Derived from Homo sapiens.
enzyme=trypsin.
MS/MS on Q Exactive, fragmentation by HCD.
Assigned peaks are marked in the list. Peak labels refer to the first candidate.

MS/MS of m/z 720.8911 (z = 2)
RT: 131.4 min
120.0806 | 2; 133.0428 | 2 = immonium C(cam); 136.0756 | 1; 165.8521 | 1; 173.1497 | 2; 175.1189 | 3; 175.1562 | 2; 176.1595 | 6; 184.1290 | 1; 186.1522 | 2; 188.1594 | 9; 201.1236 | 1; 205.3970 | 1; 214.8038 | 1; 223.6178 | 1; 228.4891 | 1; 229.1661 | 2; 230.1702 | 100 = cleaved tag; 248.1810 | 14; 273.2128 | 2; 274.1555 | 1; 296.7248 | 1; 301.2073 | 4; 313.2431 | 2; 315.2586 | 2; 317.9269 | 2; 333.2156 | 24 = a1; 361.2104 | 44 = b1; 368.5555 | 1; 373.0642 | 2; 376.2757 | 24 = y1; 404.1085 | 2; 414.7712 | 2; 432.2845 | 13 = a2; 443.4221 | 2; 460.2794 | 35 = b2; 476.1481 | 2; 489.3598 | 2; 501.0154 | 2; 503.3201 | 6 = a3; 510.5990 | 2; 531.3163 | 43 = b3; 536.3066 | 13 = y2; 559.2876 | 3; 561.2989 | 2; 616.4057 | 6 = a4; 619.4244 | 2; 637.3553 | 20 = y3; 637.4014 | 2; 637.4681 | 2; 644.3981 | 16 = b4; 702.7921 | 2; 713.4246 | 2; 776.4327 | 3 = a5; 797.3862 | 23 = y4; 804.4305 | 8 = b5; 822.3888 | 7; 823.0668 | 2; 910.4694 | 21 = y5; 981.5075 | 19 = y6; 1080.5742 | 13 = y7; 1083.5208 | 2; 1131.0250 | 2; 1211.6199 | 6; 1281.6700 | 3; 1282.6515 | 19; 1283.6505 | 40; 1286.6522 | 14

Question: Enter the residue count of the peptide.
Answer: It has 8 residues.

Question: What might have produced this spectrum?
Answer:
* [TMT6plex]-MVALC[Carbamidomethyl]TC[Carbamidomethyl]K[TMT6plex]	99%

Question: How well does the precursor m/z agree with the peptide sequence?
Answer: Compared with the calculated m/z (720.8925), the error amounts to -1.9 ppm.

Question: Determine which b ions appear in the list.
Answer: b1, b2, b3, b4 and b5.

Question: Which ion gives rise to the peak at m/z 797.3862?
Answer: It is y4 at m/z 797.3862: the last 4 residues (CTCK), charge 1+.

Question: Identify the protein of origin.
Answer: CDGSH iron-sulfur domain-containing protein 3, mitochondrial (CISD3, P0C7P0), residues 94 to 101.